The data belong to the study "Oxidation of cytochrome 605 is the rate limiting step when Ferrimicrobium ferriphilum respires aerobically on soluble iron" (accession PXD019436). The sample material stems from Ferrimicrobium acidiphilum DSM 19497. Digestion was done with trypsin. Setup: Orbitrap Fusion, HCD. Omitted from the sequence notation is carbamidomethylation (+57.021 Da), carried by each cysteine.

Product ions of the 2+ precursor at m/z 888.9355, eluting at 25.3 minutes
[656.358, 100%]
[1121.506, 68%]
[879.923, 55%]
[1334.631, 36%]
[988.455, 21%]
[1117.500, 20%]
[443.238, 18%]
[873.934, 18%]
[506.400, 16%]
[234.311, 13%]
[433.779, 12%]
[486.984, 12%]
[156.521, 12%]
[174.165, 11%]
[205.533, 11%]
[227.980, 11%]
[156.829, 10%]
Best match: SGLSAQVEFSDGRPGGGR
P(correct): 60%
Matched peaks:
y7 656.358
b11 1121.506
prec-H2O^2 879.923
b13 1334.631
b10-H2O 988.455
y11-NH3 1117.500
y5 443.238